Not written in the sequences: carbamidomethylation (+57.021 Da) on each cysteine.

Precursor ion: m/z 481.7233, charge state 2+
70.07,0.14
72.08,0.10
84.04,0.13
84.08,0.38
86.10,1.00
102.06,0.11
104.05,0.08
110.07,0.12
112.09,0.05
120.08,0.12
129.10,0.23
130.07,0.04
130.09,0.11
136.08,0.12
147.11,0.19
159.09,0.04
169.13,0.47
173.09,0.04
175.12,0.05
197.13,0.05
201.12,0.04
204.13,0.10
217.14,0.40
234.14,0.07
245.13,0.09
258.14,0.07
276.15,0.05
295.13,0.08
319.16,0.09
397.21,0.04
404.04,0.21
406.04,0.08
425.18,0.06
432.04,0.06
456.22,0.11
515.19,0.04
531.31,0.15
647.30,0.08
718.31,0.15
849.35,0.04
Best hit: LMFDHN(deam)GK, 99%
Modifications: deamidation on N6 | Formula: C42H63N11O13S | Calculated monoisotopic mass: 961.4328 Da | Protein match: Mismatch repair endonuclease PMS2 (PMS2, P54278) | Position in protein: 135-142 | Neutral mass: 961.432 Da | Order taken from the database: F3-D4
Fragment matches: 84.08 -> K-NH3 immonium; 86.10 -> L/I immonium; 104.05 -> M immonium; 110.07 -> H immonium; 120.08 -> F immonium; 129.10 -> y1-H2O; 130.09 -> y1-NH3; 147.11 -> y1; 204.13 -> y2; 217.14 -> a2; 245.13 -> b2; 319.16 -> y3; 425.18 -> y7++; 456.22 -> y4; 718.31 -> y6; 849.35 -> y7

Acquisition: The analysed material came from Homo sapiens. Sample conditions: strain: K562; treatment: none (nuclear proteome); extract: nuclear extract, FASP digest; method: label-free, SAX fractionation; fraction: SAX pH 8. Protease used: trypsin. How were the ions fragmented? By HCD.